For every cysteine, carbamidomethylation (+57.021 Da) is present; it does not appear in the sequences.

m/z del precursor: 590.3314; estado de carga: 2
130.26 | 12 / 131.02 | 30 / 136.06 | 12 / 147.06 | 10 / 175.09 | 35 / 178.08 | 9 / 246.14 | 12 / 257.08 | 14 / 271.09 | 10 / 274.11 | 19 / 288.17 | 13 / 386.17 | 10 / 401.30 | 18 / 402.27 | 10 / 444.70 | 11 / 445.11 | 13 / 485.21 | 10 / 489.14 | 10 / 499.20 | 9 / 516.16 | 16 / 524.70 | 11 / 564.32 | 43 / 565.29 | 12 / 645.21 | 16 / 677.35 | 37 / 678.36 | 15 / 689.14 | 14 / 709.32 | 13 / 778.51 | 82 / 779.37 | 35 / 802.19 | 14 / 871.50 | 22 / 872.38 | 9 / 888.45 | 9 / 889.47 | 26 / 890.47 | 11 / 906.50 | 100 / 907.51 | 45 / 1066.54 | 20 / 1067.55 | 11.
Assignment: LCQTLYLLR
Assignment confidence: 99%
Modifications: only the fixed ones
Chemical formula: C53H90N14O14S
Calculated monoisotopic mass: 1178.6482 Da
Source protein: Orc1-like AAA ATPase domain-containing protein (Tery_0152, Q11A27)
Position in protein: 485-493
Species: Trichodesmium erythraeum
Precursor neutral mass: 1178.648 Da
Order taken from the database: none
Peaks accounted for:
ion	m/z
y7	906.50
y6	778.51
y7 M+1	907.51
y4	564.32
y5	677.35
y1	175.09
y7-NH3	889.47
y8	1066.54
b2	274.11
y3	401.30
y5 M+1	678.36
b2-NH3	257.08
y2	288.17
Y immonium	136.06
a2	246.14
y4 M+1	565.29
y7-NH3 M+1	890.47
y8 M+1	1067.55
b4-H2O	485.21
y2-NH3	271.09

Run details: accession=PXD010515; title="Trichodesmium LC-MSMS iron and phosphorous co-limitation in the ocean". The sample originates from Trichodesmium erythraeum IMS101. Experimental condition: strain: IMS101. Protein digestion was performed with trypsin. The measurements were made on Orbitrap Fusion. Fragment tolerance: 0.5 m/z.